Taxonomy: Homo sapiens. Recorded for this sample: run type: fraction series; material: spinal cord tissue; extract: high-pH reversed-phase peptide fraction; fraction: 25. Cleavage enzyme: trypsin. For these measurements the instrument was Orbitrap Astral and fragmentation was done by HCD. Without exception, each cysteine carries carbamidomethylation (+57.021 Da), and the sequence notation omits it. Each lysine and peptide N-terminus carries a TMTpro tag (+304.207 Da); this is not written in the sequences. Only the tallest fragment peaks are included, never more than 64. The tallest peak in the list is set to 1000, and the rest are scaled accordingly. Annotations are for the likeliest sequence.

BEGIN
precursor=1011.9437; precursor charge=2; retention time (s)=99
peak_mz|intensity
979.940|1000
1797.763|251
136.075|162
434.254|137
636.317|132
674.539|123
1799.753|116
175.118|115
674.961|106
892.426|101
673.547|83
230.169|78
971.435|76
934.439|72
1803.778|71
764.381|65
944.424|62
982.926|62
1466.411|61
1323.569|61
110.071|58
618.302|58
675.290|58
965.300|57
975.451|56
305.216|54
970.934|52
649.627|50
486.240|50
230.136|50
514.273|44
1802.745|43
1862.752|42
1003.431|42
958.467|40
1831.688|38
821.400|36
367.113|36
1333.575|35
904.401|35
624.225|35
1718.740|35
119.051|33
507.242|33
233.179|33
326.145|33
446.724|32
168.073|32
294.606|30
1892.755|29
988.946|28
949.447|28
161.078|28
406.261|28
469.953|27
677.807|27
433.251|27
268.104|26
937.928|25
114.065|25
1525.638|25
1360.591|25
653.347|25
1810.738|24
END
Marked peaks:
mz,ion
136.075,immonium Y
175.118,y1
305.216,whole tag
406.261,a1
434.254,b1
507.242,y4
514.273,y5-CH4SO
618.302,b3-H2O
636.317,b3
764.381,b4
821.400,b5
892.426,b6
904.401,y8-CH4SO
979.940,precursor-CH4SO++
1003.431,precursor-NH3++
1323.569,y12-CH4SO
1525.638,y14-CH4SO
Possible peptides:
#1 ESDQGAYTCEAM(ox)NAR (confident)
Elemental formula: C74[13C]7H128N22[15N]2O32S2
Monoisotopic mass: 2021.8743 Da
Precursor error: -0.7 ppm
From protein: Basement membrane-specific heparan sulfate proteoglycan core protein (HSPG2, P98160)
Protein's organism: Homo sapiens
Order taken from the database: S2-D3, Y7-A11, M12-A14